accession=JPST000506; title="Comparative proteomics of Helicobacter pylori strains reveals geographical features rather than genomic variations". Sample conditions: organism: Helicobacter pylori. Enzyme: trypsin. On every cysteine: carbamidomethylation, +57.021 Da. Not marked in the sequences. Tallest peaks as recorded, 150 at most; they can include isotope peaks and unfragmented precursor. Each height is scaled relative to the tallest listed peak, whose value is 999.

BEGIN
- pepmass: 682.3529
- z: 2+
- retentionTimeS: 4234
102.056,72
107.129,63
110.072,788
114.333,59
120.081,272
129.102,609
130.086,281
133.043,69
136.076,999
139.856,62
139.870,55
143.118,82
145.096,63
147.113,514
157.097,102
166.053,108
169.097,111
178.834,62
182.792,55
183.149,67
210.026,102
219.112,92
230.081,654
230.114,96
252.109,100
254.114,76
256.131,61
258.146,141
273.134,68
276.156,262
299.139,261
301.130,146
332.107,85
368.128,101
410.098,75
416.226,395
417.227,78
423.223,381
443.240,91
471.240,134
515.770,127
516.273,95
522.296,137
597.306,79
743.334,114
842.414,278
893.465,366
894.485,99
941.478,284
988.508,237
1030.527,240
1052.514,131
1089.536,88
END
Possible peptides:
  GLYHNSAVVFEK [99%]
Modifications: none | Molecular formula: C63H94N16O18 | Theoretical neutral mass: 1362.6932 Da | Precursor error: -1.4 ppm | Explained intensity: 66% | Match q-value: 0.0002 | Measured neutral mass: 1362.691 Da | Order taken from the database: G1-L2, N5-A7
Fragment annotation: imm(E) = 102.056, imm(H) = 110.072, imm(F) = 120.081, y1-H2O = 129.102, y1-NH3 = 130.086, imm(Y) = 136.076, a2 = 143.118, y1 = 147.113, internal HN = 252.109, y2-H2O = 258.146, internal YH-CO = 273.134, y2 = 276.156, internal YH = 301.130, y3 = 423.223, a4 = 443.240, b4 = 471.240, y9^2+ = 515.770, y9^2+ isotope = 516.273, y4 = 522.296, y10^2+ = 597.306, b7 = 743.334, b8 = 842.414, y8 = 893.465, b9 = 941.478, y9 = 1030.527